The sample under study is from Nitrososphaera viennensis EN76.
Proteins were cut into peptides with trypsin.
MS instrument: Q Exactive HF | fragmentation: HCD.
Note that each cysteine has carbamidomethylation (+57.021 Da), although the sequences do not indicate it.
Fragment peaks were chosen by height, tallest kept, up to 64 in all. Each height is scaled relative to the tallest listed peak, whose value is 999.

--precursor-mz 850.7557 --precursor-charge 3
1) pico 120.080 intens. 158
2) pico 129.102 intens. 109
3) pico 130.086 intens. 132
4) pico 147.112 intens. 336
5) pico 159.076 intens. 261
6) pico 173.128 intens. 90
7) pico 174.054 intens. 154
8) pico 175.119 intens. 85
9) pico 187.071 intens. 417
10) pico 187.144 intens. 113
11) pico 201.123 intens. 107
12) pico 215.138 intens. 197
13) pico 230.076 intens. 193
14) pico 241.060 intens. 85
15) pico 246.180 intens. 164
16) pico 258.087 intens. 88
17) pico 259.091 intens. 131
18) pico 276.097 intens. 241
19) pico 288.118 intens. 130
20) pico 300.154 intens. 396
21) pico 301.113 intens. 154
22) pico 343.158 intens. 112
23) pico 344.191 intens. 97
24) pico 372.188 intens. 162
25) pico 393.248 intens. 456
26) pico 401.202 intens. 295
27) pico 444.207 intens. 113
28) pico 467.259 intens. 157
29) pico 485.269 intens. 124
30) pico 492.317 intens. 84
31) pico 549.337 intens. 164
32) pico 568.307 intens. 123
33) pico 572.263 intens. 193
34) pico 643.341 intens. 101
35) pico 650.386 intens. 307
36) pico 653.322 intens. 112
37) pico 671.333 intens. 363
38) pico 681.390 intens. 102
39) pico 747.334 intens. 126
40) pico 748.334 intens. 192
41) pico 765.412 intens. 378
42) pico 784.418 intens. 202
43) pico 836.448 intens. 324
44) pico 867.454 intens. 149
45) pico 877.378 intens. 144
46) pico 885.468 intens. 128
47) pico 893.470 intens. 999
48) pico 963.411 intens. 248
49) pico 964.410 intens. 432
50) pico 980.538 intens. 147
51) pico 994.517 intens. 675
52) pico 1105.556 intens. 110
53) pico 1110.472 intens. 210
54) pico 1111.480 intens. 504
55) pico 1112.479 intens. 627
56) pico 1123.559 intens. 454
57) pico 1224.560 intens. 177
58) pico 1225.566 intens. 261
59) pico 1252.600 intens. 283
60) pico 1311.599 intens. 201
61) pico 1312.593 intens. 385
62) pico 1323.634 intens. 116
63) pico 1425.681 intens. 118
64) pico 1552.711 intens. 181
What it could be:
* DAITGGGVLTINDAEETGADTGVFVK, high
Chemical formula: C109H176N28O42
Theoretical neutral mass: 2549.2497 Da
Error: -1.7 ppm
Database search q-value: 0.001
Source protein: Uncharacterized protein (NVIE_016740, A0A060HS03)
Protein's organism: Nitrososphaera viennensis
Order not shown by the fragments: D1-A2, N12-D13
Explained peaks:
1) pico 120.080 intens. 158 F immonium
2) pico 129.102 intens. 109 y(1)-H2O
3) pico 130.086 intens. 132 y(1)-NH3
4) pico 147.112 intens. 336 y(1)
5) pico 159.076 intens. 261 a(2)
6) pico 173.128 intens. 90 unassigned
7) pico 174.054 intens. 154 unassigned
8) pico 175.119 intens. 85 unassigned
9) pico 187.071 intens. 417 b(2)
10) pico 187.144 intens. 113 int(IT-CO)
11) pico 201.123 intens. 107 unassigned
12) pico 215.138 intens. 197 int(IT)
13) pico 230.076 intens. 193 int(ND)
14) pico 241.060 intens. 85 unassigned
15) pico 246.180 intens. 164 y(2)
16) pico 258.087 intens. 88 unassigned
17) pico 259.091 intens. 131 int(EE)
18) pico 276.097 intens. 241 unassigned
19) pico 288.118 intens. 130 int(ETG)
20) pico 300.154 intens. 396 b(3)
21) pico 301.113 intens. 154 int(NDA)
22) pico 343.158 intens. 112 int(IND)
23) pico 344.191 intens. 97 unassigned
24) pico 372.188 intens. 162 unassigned
25) pico 393.248 intens. 456 y(3)
26) pico 401.202 intens. 295 b(4)
27) pico 444.207 intens. 113 int(TIND)
28) pico 467.259 intens. 157 unassigned
29) pico 485.269 intens. 124 unassigned
30) pico 492.317 intens. 84 y(4)
31) pico 549.337 intens. 164 y(5)
32) pico 568.307 intens. 123 unassigned
33) pico 572.263 intens. 193 b(7)
34) pico 643.341 intens. 101 a(8)
35) pico 650.386 intens. 307 y(6)
36) pico 653.322 intens. 112 b(8)-H2O
37) pico 671.333 intens. 363 b(8)
38) pico 681.390 intens. 102 unassigned
39) pico 747.334 intens. 126 unassigned
40) pico 748.334 intens. 192 unassigned
41) pico 765.412 intens. 378 y(7)
42) pico 784.418 intens. 202 b(9)
43) pico 836.448 intens. 324 y(8)
44) pico 867.454 intens. 149 b(10)-H2O
45) pico 877.378 intens. 144 unassigned
46) pico 885.468 intens. 128 b(10)
47) pico 893.470 intens. 999 y(9)
48) pico 963.411 intens. 248 unassigned
49) pico 964.410 intens. 432 unassigned
50) pico 980.538 intens. 147 b(11)-H2O
51) pico 994.517 intens. 675 y(10)
52) pico 1105.556 intens. 110 y(11)-H2O
53) pico 1110.472 intens. 210 unassigned
54) pico 1111.480 intens. 504 unassigned
55) pico 1112.479 intens. 627 unassigned
56) pico 1123.559 intens. 454 y(11)
57) pico 1224.560 intens. 177 unassigned
58) pico 1225.566 intens. 261 unassigned
59) pico 1252.600 intens. 283 y(12)
60) pico 1311.599 intens. 201 unassigned
61) pico 1312.593 intens. 385 unassigned
62) pico 1323.634 intens. 116 y(13)
63) pico 1425.681 intens. 118 unassigned
64) pico 1552.711 intens. 181 y(15)